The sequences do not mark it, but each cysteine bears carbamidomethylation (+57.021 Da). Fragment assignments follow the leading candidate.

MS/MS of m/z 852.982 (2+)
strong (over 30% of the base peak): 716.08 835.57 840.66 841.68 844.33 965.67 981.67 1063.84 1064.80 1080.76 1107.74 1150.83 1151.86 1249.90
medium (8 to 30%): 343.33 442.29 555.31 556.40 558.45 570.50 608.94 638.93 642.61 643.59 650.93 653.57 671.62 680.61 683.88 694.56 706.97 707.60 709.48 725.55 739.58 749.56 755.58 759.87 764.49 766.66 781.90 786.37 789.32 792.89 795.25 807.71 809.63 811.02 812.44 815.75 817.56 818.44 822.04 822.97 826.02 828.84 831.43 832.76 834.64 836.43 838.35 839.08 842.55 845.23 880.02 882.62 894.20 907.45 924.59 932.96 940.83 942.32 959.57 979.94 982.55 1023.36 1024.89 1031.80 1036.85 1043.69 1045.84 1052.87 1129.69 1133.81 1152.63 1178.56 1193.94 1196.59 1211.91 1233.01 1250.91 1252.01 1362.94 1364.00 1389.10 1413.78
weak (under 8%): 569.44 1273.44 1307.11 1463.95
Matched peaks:
m/z 653.57: y6
m/z 766.66: y7
m/z 1063.84: y10
m/z 1150.83: y11
m/z 1249.90: y12
m/z 1362.94: y13
m/z 789.32: y15++
m/z 343.33: b3
m/z 642.61: b6
m/z 739.58: b7
m/z 1052.87: b10
m/z 749.56: y7-NH3
m/z 809.63: b8-NH3
m/z 1193.94: b12-NH3
m/z 1307.11: b13-H2O
m/z 844.33: precursor-H2O++
m/z 643.59: b6 M+1
m/z 1064.80: y10 M+1
m/z 1151.86: y11 M+1
m/z 1250.91: y12 M+1
m/z 1364.00: y13 M+1
Matches:
1. KDVIVSPSILSANFSK [99%]
Modifications: none
Molecular formula: C77H129N19O24
Calculated mass: 1703.9458 Da
Intensity explained: 26%
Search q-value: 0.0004
Species: Selaginella moellendorffii

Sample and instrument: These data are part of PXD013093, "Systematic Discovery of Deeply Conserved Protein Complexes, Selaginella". Source organism: Selaginella moellendorffii. The sample: run type: fraction series; material: green tissue; extract: native protein extract, size exclusion chromatography; fraction: SEC fraction 33. Enzyme: trypsin. The experiment used Orbitrap Fusion Lumos as its mass spectrometer. Low-resolution MS/MS; allow 0.5 m/z on fragment masses.